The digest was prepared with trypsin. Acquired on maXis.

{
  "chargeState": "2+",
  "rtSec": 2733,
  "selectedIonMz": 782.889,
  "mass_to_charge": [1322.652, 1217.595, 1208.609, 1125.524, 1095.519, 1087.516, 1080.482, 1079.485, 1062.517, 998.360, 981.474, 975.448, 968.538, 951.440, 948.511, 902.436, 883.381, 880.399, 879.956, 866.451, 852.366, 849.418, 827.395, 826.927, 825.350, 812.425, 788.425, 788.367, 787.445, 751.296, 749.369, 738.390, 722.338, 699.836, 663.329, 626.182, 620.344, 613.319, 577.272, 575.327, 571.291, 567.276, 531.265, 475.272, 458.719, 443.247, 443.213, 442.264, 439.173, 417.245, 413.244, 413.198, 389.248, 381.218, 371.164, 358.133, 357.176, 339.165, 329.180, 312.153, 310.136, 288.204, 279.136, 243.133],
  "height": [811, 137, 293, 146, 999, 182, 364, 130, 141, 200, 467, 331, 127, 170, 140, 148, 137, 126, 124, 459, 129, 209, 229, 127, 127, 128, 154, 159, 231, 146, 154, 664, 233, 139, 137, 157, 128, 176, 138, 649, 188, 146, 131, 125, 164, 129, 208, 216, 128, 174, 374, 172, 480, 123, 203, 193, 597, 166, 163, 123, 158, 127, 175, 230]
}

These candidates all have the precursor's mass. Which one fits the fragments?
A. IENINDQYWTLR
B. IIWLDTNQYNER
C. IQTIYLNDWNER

Best fit: A

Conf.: 99%
Peaks accounted for: b2 = 243.133, y2 = 288.204, a3 = 329.180, b3-H2O = 339.165, b3 = 357.176, NDQ internal = 358.133, y3 = 389.248, b5-NH3 = 567.276, y4 = 575.327, y5 = 738.390, b7 = 827.395, y6-NH3 = 849.418, y6 = 866.451, y7 = 981.474, y8 = 1095.519, y9 = 1208.609, y10 = 1322.652